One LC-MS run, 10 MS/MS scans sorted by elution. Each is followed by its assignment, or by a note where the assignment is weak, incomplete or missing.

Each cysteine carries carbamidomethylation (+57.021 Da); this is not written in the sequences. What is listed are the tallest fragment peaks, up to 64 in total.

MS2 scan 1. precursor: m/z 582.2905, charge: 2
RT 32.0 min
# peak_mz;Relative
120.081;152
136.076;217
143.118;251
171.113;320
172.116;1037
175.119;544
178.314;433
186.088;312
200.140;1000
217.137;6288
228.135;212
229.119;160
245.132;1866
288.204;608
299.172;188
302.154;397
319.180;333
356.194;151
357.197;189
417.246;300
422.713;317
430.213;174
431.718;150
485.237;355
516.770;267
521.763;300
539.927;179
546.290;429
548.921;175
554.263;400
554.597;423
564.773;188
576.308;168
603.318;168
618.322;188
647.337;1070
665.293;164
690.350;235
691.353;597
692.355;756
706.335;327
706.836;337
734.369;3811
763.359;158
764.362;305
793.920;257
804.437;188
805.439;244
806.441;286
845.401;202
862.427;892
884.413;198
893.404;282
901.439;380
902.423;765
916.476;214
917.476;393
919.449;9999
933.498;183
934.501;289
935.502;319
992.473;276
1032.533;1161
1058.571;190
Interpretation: MLGQSTEELR
Estimated confidence: 0.99
Other possibilities: -
Modifications: none
Share of listed intensity explained: 71%
Bond coverage: 9 of 9
Source protein: Apolipoprotein E (APOE, P02649)
Observed mass: 1162.566 Da
Assignments: 175.119 -> y1, 288.204 -> y2, 417.246 -> y3, 546.290 -> y4, 647.337 -> y5, 734.369 -> y6, 862.427 -> y7, 431.718 -> y7^2, 919.449 -> y8, 1032.533 -> y9, 516.770 -> y9^2, 245.132 -> b2, 302.154 -> b3, 430.213 -> b4, 845.401 -> y7-NH3, 422.713 -> y7-H2O^2, 901.439 -> y8-H2O, 902.423 -> y8-NH3, 217.137 -> a2, 143.118 -> internal-LG-CO, 171.113 -> internal-LG, 186.088 -> internal-GQ, 299.172 -> internal-LGQ

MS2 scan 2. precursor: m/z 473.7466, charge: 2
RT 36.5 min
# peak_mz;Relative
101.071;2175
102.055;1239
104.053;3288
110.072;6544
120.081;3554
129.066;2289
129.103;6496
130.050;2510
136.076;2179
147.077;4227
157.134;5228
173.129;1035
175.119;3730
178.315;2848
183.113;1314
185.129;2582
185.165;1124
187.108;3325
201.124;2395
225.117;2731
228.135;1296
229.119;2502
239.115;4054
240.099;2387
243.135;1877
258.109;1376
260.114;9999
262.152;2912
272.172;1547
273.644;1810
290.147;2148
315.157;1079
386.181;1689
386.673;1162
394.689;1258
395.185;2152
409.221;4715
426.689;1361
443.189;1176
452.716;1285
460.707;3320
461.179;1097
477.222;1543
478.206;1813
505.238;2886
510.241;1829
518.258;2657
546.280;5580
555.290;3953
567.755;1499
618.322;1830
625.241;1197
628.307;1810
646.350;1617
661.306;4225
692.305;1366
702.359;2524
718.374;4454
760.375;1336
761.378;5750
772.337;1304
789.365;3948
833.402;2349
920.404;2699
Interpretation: LDSIIDDR
Estimated confidence: 0.75
Other possibilities: -
Observed mass: 945.479 Da
Assignments: 175.119 -> y1, 290.147 -> y2, 518.258 -> y4, 718.374 -> y6, 833.402 -> y7, 229.119 -> b2, 201.124 -> a2

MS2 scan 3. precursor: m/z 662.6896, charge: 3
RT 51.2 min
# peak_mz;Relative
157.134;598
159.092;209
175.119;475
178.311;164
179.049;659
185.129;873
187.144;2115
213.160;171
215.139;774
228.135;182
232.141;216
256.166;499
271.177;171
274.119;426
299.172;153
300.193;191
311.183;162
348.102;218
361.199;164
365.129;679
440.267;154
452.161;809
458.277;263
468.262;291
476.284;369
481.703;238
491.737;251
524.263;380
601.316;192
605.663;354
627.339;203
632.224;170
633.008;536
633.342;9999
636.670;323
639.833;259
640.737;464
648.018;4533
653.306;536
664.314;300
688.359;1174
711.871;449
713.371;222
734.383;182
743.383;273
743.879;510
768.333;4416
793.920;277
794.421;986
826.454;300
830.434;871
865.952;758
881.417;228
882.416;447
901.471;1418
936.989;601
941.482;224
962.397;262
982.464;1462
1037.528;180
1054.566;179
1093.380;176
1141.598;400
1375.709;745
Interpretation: LAAAGVQPHSLDLSHNSLR
Estimated confidence: 0.99
Other possibilities: -
Modifications: none
Share of listed intensity explained: 24%
Bond coverage: 12 of 18
Source protein: Monocyte differentiation antigen CD14 (CD14, P08571)
Observed mass: 1985.047 Da
Assignments: 175.119 -> y1, 713.371 -> y6, 826.454 -> y7, 941.482 -> y8, 1054.566 -> y9, 1141.598 -> y10, 639.833 -> y11^2, 1375.709 -> y12, 688.359 -> y12^2, 830.434 -> y15^2, 865.952 -> y16^2, 901.471 -> y17^2, 601.316 -> y17^3, 936.989 -> y18^2, 185.129 -> b2, 256.166 -> b3, 271.177 -> y2-NH3, 743.383 -> y13-H2O^2, 743.879 -> y13-NH3^2, 157.134 -> a2, 228.135 -> internal-AGV, 299.172 -> internal-AAGV

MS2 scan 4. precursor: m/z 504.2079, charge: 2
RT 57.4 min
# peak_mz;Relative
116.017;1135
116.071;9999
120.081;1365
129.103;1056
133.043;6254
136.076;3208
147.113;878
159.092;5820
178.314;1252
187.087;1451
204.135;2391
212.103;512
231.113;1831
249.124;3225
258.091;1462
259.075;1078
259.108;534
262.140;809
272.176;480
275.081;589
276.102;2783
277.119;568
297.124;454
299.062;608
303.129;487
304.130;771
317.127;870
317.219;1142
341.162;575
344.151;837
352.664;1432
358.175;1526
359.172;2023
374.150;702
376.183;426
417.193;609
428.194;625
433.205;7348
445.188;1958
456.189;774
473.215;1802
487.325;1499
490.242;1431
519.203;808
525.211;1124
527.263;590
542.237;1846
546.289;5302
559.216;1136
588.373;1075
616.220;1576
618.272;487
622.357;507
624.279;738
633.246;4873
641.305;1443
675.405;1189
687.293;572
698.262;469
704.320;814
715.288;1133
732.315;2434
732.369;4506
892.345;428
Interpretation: NPFNCVCP
Estimated confidence: 0.99
Other possibilities: -
Modifications: only the fixed ones
Share of listed intensity explained: 37%
Bond coverage: 6 of 7
Source protein: Vasorin (VASN, Q6EMK4)
Observed mass: 1006.401 Da
Assignments: 116.071 -> y1, 276.102 -> y2, 212.103 -> b2, 359.172 -> b3, 473.215 -> b4, 633.246 -> b5, 732.315 -> b6, 892.345 -> b7, 258.091 -> y2-H2O, 341.162 -> b3-H2O, 456.189 -> b4-NH3, 616.220 -> b5-NH3, 715.288 -> b6-NH3, 704.320 -> a6, 374.150 -> internal-NCV, 519.203 -> internal-PFNC, 618.272 -> internal-PFNCV, 120.081 -> immonium F, 133.043 -> immonium C(cam)

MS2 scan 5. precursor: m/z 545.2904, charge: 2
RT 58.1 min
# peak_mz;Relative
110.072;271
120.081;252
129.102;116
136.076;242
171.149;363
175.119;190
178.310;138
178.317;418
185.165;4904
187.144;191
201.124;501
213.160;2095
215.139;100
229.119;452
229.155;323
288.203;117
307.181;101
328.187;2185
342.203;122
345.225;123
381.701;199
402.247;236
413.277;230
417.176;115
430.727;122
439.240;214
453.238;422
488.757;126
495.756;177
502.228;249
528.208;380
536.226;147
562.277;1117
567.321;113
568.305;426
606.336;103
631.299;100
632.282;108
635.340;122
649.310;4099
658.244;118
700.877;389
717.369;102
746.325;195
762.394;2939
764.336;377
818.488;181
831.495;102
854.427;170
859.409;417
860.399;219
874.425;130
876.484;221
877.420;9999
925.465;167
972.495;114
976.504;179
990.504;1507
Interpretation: VLDLSCNRL
Estimated confidence: 0.99
Other possibilities: -
Modifications: only the fixed ones
Share of listed intensity explained: 80%
Bond coverage: 7 of 8
Source protein: Monocyte differentiation antigen CD14 (CD14, P08571)
Observed mass: 1088.566 Da
Assignments: 288.203 -> y2, 402.247 -> y3, 562.277 -> y4, 649.310 -> y5, 762.394 -> y6, 381.701 -> y6^2, 877.420 -> y7, 990.504 -> y8, 495.756 -> y8^2, 213.160 -> b2, 328.187 -> b3, 631.299 -> y5-H2O, 632.282 -> y5-NH3, 859.409 -> y7-H2O, 860.399 -> y7-NH3, 972.495 -> y8-H2O, 185.165 -> a2, 201.124 -> internal-LS, 229.119 -> internal-LD, 342.203 -> internal-LDL

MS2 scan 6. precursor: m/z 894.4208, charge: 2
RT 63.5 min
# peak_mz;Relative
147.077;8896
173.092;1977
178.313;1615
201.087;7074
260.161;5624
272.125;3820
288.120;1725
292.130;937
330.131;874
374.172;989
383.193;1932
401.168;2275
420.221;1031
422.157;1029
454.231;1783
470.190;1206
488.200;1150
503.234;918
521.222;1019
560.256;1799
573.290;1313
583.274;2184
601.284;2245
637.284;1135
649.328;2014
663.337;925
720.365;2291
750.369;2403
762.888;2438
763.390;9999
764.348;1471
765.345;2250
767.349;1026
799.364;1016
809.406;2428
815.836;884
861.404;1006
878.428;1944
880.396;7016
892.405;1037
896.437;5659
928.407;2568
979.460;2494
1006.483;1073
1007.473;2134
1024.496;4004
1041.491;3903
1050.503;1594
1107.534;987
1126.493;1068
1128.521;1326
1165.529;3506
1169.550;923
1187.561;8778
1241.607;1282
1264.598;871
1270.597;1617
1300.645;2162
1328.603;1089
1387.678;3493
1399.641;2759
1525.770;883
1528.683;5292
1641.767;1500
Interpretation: AEAESLYQSKYEELQ
Estimated confidence: 0.99
Other possibilities: -
Modifications: none
Share of listed intensity explained: 58%
Bond coverage: 13 of 14
Source protein: Keratin, type II cytoskeletal 1 (KRT1, P04264)
Observed mass: 1786.827 Da
Assignments: 147.077 -> y1, 260.161 -> y2, 809.406 -> y6, 896.437 -> y7, 1024.496 -> y8, 1187.561 -> y9, 1300.645 -> y10, 1387.678 -> y11, 201.087 -> b2, 272.125 -> b3, 401.168 -> b4, 488.200 -> b5, 601.284 -> b6, 764.348 -> b7, 892.405 -> b8, 1107.534 -> b10, 1270.597 -> b11, 1399.641 -> b12, 1528.683 -> b13, 1641.767 -> b14, 878.428 -> y7-H2O, 1006.483 -> y8-H2O, 1007.473 -> y8-NH3, 1169.550 -> y9-H2O, 470.190 -> b5-H2O, 583.274 -> b6-H2O, 173.092 -> a2, 573.290 -> a6, 288.120 -> internal-AES, 292.130 -> internal-YQ, 330.131 -> internal-EAE, 422.157 -> internal-YEE

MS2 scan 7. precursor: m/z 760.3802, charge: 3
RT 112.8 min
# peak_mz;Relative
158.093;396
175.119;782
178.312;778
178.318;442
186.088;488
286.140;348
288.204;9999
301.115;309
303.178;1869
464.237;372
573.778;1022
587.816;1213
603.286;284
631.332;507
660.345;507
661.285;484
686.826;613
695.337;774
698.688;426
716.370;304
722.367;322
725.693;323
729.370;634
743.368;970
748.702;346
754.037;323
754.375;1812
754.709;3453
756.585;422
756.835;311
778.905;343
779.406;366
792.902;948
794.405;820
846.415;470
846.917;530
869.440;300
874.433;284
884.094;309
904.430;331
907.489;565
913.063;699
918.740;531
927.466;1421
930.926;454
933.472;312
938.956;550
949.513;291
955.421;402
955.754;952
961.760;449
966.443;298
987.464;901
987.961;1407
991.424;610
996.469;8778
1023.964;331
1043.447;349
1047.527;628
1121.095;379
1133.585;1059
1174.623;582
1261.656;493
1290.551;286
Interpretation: NADLQVLKPEPELVYEDLR with a calcium ion in place of two protons (+37.947 Da) (unlocalised)
Estimated confidence: 0.90
Other possibilities: -
Source protein: Polymeric immunoglobulin receptor (PIGR, P01833)
Observed mass: 2278.119 Da
Assignments: 175.119 -> y1, 288.204 -> y2, 695.337 -> y5, 794.405 -> y6, 907.489 -> y7, 1133.585 -> y9, 869.440 -> y14^2, 933.472 -> y15^2, 660.345 -> y16^3, 1047.527 -> y17^2, 698.688 -> y17^3, 722.367 -> y18^3, 186.088 -> b2, 301.115 -> b3, 573.778 -> b10^2, 686.826 -> b12^2, 743.368 -> b13^2, 792.902 -> b14^2, 874.433 -> b15^2, 938.956 -> b16^2, 996.469 -> b17^2, 987.464 -> b17-H2O^2, 987.961 -> b17-NH3^2, 158.093 -> a2, 754.375 -> parent-H2O^3, 754.709 -> parent-NH3^3

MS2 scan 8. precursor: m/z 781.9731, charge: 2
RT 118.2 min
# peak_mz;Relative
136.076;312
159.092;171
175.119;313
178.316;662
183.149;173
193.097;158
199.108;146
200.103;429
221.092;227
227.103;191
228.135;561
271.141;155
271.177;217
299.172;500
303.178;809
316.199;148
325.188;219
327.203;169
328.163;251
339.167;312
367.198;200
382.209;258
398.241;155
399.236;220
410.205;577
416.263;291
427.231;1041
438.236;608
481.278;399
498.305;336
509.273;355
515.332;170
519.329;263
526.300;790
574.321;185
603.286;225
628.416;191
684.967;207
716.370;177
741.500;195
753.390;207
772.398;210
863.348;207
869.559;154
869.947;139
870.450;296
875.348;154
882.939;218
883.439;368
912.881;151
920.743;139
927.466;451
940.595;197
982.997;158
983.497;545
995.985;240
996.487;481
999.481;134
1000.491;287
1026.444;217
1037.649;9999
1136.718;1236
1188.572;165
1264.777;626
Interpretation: VGAAQVPAQLLVGALR
Estimated confidence: 0.99
Other possibilities: -
Modifications: none
Share of listed intensity explained: 64%
Bond coverage: 11 of 15
Source protein: Monocyte differentiation antigen CD14 (CD14, P08571)
Observed mass: 1561.932 Da
Assignments: 175.119 -> y1, 416.263 -> y4, 515.332 -> y5, 628.416 -> y6, 741.500 -> y7, 869.559 -> y8, 940.595 -> y9, 1037.649 -> y10, 519.329 -> y10^2, 1136.718 -> y11, 1264.777 -> y12, 228.135 -> b3, 299.172 -> b4, 427.231 -> b5, 526.300 -> b6, 271.177 -> y2-NH3, 399.236 -> y4-NH3, 498.305 -> y5-NH3, 410.205 -> b5-NH3, 509.273 -> b6-NH3, 200.103 -> internal-AQ, 271.141 -> internal-AAQ, 325.188 -> internal-QVP, 328.163 -> internal-GAAQ

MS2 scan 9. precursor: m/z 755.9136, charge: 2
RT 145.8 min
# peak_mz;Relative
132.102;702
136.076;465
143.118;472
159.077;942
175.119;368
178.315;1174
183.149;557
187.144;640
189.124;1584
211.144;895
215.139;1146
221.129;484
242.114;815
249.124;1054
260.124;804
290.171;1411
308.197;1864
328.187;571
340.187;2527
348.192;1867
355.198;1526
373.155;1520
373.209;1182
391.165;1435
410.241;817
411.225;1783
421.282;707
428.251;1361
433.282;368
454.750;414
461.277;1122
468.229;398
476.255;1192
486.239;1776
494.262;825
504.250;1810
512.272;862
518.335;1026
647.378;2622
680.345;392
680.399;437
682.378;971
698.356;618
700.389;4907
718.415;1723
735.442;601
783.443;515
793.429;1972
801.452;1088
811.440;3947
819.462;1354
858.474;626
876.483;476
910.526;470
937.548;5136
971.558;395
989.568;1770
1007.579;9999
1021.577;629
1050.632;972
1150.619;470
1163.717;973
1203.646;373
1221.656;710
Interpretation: ITGTMPPLPLEATGL
Estimated confidence: 0.99
Other possibilities: -
Modifications: none
Share of listed intensity explained: 68%
Bond coverage: 11 of 14
Source protein: Monocyte differentiation antigen CD14 (CD14, P08571)
Observed mass: 1509.813 Da
Assignments: 132.102 -> y1, 189.124 -> y2, 290.171 -> y3, 700.389 -> y7, 910.526 -> y9, 1007.579 -> y10, 215.139 -> b2, 373.209 -> b4, 504.250 -> b5, 698.356 -> b7, 811.440 -> b8, 1021.577 -> b10, 1150.619 -> b11, 1221.656 -> b12, 682.378 -> y7-H2O, 989.568 -> y10-H2O, 355.198 -> b4-H2O, 486.239 -> b5-H2O, 680.345 -> b7-H2O, 793.429 -> b8-H2O, 1203.646 -> b12-H2O, 187.144 -> a2, 476.255 -> a5, 783.443 -> a8, 159.077 -> internal-TG, 183.149 -> internal-PL-CO, 211.144 -> internal-PL, 242.114 -> internal-TGT-H2O, 260.124 -> internal-TGT, 308.197 -> internal-PPL, 340.187 -> internal-PLE, 391.165 -> internal-TGTM, 411.225 -> internal-PLEA, 421.282 -> internal-PLPL, 512.272 -> internal-PLEAT, 518.335 -> internal-PPLPL, 647.378 -> internal-PPLPLE

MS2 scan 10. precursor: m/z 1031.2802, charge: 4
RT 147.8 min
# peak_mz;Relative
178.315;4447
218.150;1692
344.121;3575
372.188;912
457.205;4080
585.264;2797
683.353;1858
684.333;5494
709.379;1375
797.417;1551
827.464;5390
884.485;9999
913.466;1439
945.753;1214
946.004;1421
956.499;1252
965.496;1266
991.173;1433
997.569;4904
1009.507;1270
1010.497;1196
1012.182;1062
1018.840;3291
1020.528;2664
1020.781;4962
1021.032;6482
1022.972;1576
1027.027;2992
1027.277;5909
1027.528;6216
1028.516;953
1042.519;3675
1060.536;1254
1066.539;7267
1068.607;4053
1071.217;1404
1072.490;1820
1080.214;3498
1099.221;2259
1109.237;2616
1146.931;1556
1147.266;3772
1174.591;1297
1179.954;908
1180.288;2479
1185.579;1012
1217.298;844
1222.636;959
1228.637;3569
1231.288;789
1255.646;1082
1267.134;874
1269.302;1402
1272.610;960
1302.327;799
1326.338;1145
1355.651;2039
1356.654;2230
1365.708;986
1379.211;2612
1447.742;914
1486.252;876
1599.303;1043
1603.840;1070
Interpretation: (+43.01)-NADLQVLKPEPELVYEDLRGSVTFHCALGPEVANVAK
Estimated confidence: 0.85
Other possibilities: -
Modifications: carbamylation on the N-terminus
Share of listed intensity explained: 71%
Bond coverage: 19 of 36
Source protein: Polymeric immunoglobulin receptor (PIGR, P01833)
Observed mass: 4121.092 Da
Assignments: 218.150 -> y2, 827.464 -> y8, 884.485 -> y9, 997.569 -> y10, 1068.607 -> y11, 1228.637 -> y12, 1365.708 -> y13, 683.353 -> y13^2, 709.379 -> y20^3, 1267.134 -> y23^2, 1486.252 -> y27^2, 991.173 -> y27^3, 1599.303 -> y29^2, 1066.539 -> y29^3, 1109.237 -> y30^3, 1146.931 -> y31^3, 1179.954 -> y32^3, 1222.636 -> y33^3, 344.121 -> b3, 457.205 -> b4, 585.264 -> b5, 684.333 -> b6, 797.417 -> b7, 1379.211 -> b24^2, 1447.742 -> b25^2, 965.496 -> b25^3, 1018.840 -> b26^3, 1042.519 -> b27^3, 1080.214 -> b28^3, 1099.221 -> b29^3, 1174.591 -> b31^3, 1231.288 -> b33^3, 1269.302 -> b34^3, 1302.327 -> b35^3, 1027.027 -> parent-NH3^4, 1027.277 -> parent-NH3^4 M+1, 1027.528 -> parent-NH3^4 M+2, 1147.266 -> y31^3 M+1, 1180.288 -> y32^3 M+1

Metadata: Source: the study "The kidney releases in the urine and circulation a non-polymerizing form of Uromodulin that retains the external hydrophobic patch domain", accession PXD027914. In terms of species, the sample is from Homo sapiens. Sample details: method: Orbitrap Fusion Lumos, trypsin digest, EThcD. The proteins underwent trypsin digestion. MS2 fragmentation method: HCD.